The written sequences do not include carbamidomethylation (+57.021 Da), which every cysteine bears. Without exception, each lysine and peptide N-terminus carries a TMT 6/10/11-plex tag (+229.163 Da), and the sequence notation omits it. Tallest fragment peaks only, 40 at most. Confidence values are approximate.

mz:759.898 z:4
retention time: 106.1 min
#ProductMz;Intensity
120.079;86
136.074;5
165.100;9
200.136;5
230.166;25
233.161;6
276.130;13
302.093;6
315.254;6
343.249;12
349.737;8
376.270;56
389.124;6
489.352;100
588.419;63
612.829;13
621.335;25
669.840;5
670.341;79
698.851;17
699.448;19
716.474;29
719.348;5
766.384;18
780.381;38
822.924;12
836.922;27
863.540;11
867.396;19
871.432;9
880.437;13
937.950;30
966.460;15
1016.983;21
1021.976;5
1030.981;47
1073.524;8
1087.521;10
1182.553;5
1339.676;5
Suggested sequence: IYDMDKDGYISN(deam)GELFQVLK (near certain, 98%)
Molecular formula: C130[13C]12H221N26[15N]3O41S | Share of listed intensity explained: 89% | Bond coverage: 17 of 19 | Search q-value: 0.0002 | Protein: Calcineurin subunit B type 1 (Ppp3r1, Q63810) | Organism: Mus musculus | Precursor neutral mass: 3035.563 Da
Ion assignments: y2 at 489.352 | immonium F at 120.079 | b7 2+ at 670.341 | y3 at 588.419 | y1 at 376.270 | b14 2+ at 1030.981 | b9 2+ at 780.381 | b12 2+ at 937.950 | y4 at 716.474 | b10 2+ at 836.922 | b3 at 621.335 | cleaved tag at 230.166 | b5 at 867.396 | y4-NH3 at 699.448 | b8 2+ at 698.851 | b13 2+ at 966.460 | b6 2+ at 612.829 | b11 2+ at 880.437 | int. FQ at 276.130 | b1 at 343.249 | y5 at 863.540 | b15 2+ at 1087.521 | b11-H2O 2+ at 871.432 | int. N(deam)GE at 302.093 | a1 at 315.254 | int. SN(deam)GE at 389.124 | b7 at 1339.676 | immonium Y at 136.074 | b14-H2O 2+ at 1021.976 | int. DMDK at 719.348

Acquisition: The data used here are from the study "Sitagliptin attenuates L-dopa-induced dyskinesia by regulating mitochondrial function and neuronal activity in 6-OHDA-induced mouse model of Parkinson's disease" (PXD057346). Taxonomy: Mus musculus. Experimental condition: run type: fraction series; material: striatum; mixed conditions: vehicle + L-dopa and sitagliptin + L-dopa; fraction: fraction 05. Enzyme used for proteolysis: trypsin. MS/MS on Orbitrap Exploris 240, fragmentation by HCD.